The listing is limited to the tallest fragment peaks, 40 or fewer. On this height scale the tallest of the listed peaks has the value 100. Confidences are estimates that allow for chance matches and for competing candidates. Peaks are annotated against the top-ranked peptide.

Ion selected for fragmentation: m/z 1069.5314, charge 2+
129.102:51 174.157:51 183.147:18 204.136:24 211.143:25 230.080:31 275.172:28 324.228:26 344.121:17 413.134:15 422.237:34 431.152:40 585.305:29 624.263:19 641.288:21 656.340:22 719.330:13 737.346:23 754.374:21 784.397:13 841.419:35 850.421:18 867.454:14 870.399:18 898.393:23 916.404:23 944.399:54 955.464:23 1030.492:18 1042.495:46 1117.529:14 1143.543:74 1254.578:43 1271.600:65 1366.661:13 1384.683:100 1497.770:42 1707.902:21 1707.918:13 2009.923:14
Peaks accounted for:
ion	m/z
y2 +GK	204.136
y3 +A	275.172
y4 +F	422.237
y5 +Y	585.305
y6 +A	656.340
y8 +GA	784.397
y9 +G	841.419
y10 +N	955.464
y11 +S	1042.495
y12 +T	1143.543
y13 +Q	1271.600
y14 +L	1384.683
y15 +I	1497.770
y17 +PI	1707.902
b2 +DN	230.080
b3 +N	344.121
b4 +S	431.152
b6 +PI	641.288
b7 +I	754.374
b8 +L	867.454
y1-H2O	129.102
y13-NH3	1254.578
y14-H2O	1366.661
b6-NH3	624.263
b7-NH3	737.346
int. PI-CO	183.147
int. PI	211.143
int. PII	324.228
Possible peptides:
1. DNNSPIILQTSNGGAAYFAGK - 99%
Mods: none
Theoretical neutral mass: 2137.0440 Da
Precursor error: +2.0 ppm
Explained intensity: 77%
Bond coverage: 16 of 20
Residues whose order the peaks leave open: D1-N2, P5-I6, G14-A15, G20-K21

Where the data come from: Peptides were generated by digestion with trypsin.